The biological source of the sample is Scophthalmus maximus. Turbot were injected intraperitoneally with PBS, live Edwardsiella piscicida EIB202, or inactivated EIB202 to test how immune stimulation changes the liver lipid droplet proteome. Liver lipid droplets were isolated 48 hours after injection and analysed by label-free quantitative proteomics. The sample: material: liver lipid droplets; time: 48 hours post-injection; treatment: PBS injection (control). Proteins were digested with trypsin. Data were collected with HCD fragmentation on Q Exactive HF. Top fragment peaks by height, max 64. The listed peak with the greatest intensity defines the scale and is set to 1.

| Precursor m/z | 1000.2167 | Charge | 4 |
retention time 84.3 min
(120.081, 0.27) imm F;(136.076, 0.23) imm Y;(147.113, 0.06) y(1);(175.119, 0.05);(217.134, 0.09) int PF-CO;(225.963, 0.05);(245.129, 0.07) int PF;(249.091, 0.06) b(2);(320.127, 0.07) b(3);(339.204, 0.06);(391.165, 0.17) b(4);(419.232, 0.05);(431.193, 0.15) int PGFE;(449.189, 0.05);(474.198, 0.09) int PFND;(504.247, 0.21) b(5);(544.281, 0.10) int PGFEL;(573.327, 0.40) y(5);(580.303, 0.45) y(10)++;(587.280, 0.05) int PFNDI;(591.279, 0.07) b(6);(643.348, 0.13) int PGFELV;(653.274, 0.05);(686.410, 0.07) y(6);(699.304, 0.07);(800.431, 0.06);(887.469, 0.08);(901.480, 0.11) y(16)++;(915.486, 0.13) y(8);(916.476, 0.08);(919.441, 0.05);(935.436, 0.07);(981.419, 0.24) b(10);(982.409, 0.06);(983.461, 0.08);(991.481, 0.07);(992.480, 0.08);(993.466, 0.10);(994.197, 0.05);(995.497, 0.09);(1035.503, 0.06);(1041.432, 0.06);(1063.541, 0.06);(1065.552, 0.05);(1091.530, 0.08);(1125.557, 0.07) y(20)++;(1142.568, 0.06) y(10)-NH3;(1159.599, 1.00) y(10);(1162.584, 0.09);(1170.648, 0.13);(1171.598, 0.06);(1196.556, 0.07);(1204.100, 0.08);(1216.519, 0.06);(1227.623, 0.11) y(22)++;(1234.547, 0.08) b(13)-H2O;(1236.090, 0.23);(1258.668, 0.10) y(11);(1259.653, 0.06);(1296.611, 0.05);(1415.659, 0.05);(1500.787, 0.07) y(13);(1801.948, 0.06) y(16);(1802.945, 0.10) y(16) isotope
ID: TM(ox)AAISSSTDPSSYEGFGPFM(ox)PGFELVPFNDIPSLEK - 0.90
Mods: oxidation on M2 and oxidation on M21
Formula: C180H265N39O60S2
Calculated monoisotopic mass: 3996.8325 Da
Precursor error: +1.3 ppm
Precursor neutral mass: 3996.838 Da